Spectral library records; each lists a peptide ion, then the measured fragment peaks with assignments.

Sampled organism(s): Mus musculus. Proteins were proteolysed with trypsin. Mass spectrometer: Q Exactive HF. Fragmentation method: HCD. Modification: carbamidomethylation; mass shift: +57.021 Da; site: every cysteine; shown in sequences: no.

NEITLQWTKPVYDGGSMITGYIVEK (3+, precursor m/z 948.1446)
120.080	11	?
129.065	3	?
129.102	47	y1-18
130.086	7	y1-17
136.075	23	Imm-Y
147.112	14	y1
159.091	5	Imm-W
169.133	12	int(PV-28)
171.076	4	?
175.118	5	?
181.060	5	?
185.055	5	?
185.091	4	?
187.143	8	int(IT-28)
197.127	12	int(PV)
199.070	8	?
201.122	4	int(VE-28)
202.081	4	int(GGS)
215.138	17	int(IT)
216.097	41	a2
217.135	3	?
226.081	19	b2-18
228.133	3	?
229.117	5	int(VE)
230.149	11	int(TK)
240.133	4	?
242.148	10	int(LQ)
244.091	100	b2
258.143	10	y2-18
276.154	15	y2
278.111	3	?
287.149	4	int(QW-28)
288.133	6	int(WT)
298.138	4	?
311.170	5	?
315.144	6	int(QW)
322.138	8	int(TGY)
326.169	4	?
329.180	5	a3
332.159	5	?
334.174	3	int(GYI)
339.165	4	b3-18
340.148	4	b3-17
343.196	11	int(TLQ)
354.164	3	?
357.175	46	b3
360.190	5	int(PVY)
375.222	21	y3
391.196	4	?
393.138	5	int(YDGG)
416.191	4	int(QWT)
416.227	6	int(WTK)
423.184	4	?
426.197	3	?
435.222	5	int(ITGY)
440.212	29	b4-18
441.197	4	b4-17
458.223	24	b4
475.217	7	int(PVYD)
488.308	12	y4
506.224	5	?
526.276	3	?
529.276	6	int(TLQW)
534.290	4	?
553.296	13	b5-18
571.306	6	b5
630.322	4	?
651.368	4	y5
699.366	6	b6
708.392	22	y6
809.438	39	y7
816.391	3	?
817.386	4	?
834.399	4	?
864.927	7	y16^2
885.447	7	b7
922.521	21	y8
928.973	8	y17^2
929.476	11	y17^2 13C
979.499	4	y18^2
986.485	4	b8
1053.562	9	y9
1072.539	8	y19^2
1106.025	5	?
1127.564	4	y20-18^2
1128.057	7	y20-17^2
1136.567	3	y20^2
1140.600	6	y10
1155.562	5	?
1193.608	6	?
1197.614	6	y11
1205.587	4	?
1223.549	3	?
1243.633	8	y22^2
1254.635	19	y12
1256.116	5	?
1369.661	13	y13
1532.726	10	y14
1711.839	3	?
1728.845	27	y16
Assignment confidence: almost certain

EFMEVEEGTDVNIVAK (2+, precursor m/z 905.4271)
120.080	70	Imm-F
129.102	53	y1-18
130.086	18	y1-17
133.060	36	?
136.075	100	?
141.102	6	?
143.117	6	?
147.112	29	y1
159.076	8	?
167.081	6	?
169.096	11	?
173.128	10	?
175.118	11	?
181.096	6	?
183.149	7	?
185.091	8	?
186.123	10	?
187.143	26	?
199.179	11	?
201.123	13	y2-17
204.133	8	?
212.102	11	?
215.138	20	?
218.149	7	y2
228.133	10	?
229.117	13	?
230.076	8	?
230.111	6	?
231.111	9	?
233.094	6	?
241.080	6	?
246.143	16	?
249.122	17	a2
251.120	6	?
252.133	16	?
258.107	10	?
259.107	6	b2-18
261.089	26	?
270.143	12	?
276.133	7	?
277.117	23	b2
278.152	13	?
288.201	11	?
291.165	8	?
292.128	11	?
317.217	9	y3
329.144	7	int(DVN)
390.147	12	b3-18
408.157	6	b3
488.281	7	?
515.281	12	?
526.333	12	?
537.199	7	b4
544.342	7	y5
601.355	15	?
639.417	11	?
660.896	7	?
675.391	7	?
710.338	9	?
718.842	8	?
731.913	11	?
745.356	10	?
745.850	12	?
752.500	11	?
755.370	6	?
760.420	8	?
760.923	9	?
774.913	7	?
817.443	14	?
835.540	11	?
849.430	12	?
853.546	12	?
858.961	11	?
859.465	13	?
867.965	15	?
874.898	6	?
883.901	8	?
897.406	8	?
916.513	16	y9
940.178	8	?
940.513	12	?
940.847	7	?
957.458	7	?
962.618	8	?
972.614	8	?
977.529	8	?
982.021	10	?
990.607	26	?
1024.222	6	?
1030.226	7	?
1030.555	10	?
1045.553	10	y10
1086.495	8	?
1088.044	9	?
1096.557	22	?
1174.594	15	y11
1223.563	15	?
1273.659	10	y12
1277.671	6	?
1378.710	8	?
Assignment confidence: almost certain